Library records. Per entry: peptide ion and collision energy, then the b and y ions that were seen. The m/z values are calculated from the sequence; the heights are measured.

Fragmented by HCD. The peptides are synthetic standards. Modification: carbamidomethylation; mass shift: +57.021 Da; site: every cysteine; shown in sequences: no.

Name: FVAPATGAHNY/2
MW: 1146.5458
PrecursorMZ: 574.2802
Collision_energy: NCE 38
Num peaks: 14
182.081 13 y1
247.144 100 b2
296.124 11 y2
318.181 8 b3
367.167 12 y7++
415.234 4 b4
415.693 28 y8++
433.183 59 y3
504.220 7 y4
561.242 16 y5
662.289 41 y6
733.326 35 y7
830.379 38 y8
901.416 16 y9

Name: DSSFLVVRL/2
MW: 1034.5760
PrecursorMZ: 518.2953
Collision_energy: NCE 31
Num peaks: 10
132.102 6 y1
203.066 14 b2
288.203 13 y2
290.098 5 b3
387.271 31 y3
437.167 5 b4
486.340 92 y4
599.424 100 y5
746.492 41 y6
833.524 41 y7

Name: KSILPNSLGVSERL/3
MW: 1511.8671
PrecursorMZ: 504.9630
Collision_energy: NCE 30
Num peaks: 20
252.642 1 y4++
288.203 3 y2
302.177 2 y5++
327.203 2 b6++
329.218 2 b3
370.719 9 b7++
417.246 5 y3
442.302 16 b4
504.278 40 y4
536.293 2 y10++
539.355 3 b5
603.346 14 y5
653.398 10 b6
660.367 100 y6
692.893 2 y13++
740.430 29 b7
773.452 6 y7
853.514 4 b8
860.484 3 y8
910.536 10 b9

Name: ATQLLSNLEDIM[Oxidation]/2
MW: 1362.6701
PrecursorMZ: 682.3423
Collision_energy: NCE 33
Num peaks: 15
166.053 100 y1
173.092 3 b2
279.137 29 y2
301.151 22 b3
394.164 7 y3
414.235 23 b4
523.207 4 y4
527.319 7 b5
614.351 3 b6
636.291 3 y5
728.394 2 b7
837.366 1 y7
841.478 5 b8
1085.547 2 b10
1198.631 1 b11